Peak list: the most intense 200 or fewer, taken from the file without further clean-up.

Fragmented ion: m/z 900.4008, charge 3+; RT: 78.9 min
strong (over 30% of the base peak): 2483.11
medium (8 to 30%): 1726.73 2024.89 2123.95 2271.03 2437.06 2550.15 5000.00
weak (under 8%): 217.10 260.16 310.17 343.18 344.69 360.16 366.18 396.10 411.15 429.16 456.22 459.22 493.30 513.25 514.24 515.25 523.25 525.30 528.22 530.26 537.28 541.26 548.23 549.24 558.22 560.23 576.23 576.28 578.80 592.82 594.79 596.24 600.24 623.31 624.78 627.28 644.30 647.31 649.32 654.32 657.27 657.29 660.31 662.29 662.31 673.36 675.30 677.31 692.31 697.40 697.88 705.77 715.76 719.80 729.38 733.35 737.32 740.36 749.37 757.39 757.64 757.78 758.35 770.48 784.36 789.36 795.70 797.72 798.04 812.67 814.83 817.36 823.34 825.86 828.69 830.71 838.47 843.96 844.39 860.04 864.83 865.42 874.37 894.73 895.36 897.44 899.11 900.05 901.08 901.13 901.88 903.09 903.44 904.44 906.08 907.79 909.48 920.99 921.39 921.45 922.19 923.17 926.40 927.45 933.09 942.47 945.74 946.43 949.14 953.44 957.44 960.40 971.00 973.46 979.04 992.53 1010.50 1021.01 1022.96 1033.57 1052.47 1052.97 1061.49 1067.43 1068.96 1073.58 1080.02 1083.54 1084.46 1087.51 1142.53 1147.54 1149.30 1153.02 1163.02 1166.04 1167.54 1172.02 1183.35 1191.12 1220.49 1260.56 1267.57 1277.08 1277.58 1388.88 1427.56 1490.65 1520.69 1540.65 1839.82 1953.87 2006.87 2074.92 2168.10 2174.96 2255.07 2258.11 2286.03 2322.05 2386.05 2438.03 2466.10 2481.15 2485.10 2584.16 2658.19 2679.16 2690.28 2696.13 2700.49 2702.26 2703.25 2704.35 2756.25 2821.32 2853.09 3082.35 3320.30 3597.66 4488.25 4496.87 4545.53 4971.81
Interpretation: DTPDFIANVWLDNDYC[+57.0215]GQHQYK [90%]
Chemical formula: C120H167N31O39S
Calculated mass: 2698.1758 Da
Precursor mass error: +1.8 ppm
Share of listed intensity explained: 38%
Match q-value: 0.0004
Residues whose order the peaks leave open: I6-V9, D12-K22
Fragment matches: b4-H2O = 411.15; a5 = 548.23; a5 isotope = 549.24; b5-H2O = 558.22; b5 = 576.23; y11-NH3²⁺ = 705.77; parent-NH3³⁺ = 894.73; b9 = 973.46; y11 = 1427.56; y12 = 1540.65; y13 = 1726.73; y17 = 2123.95; y18 = 2271.03; y19 = 2386.05; y20-NH3 = 2466.10; y20 = 2483.11; y21 = 2584.16

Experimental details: The sample was prepared from Adineta vaga. Experimental condition: material: whole animal soluble protein extract. enzyme=trypsin. Run on timsTOF Pro.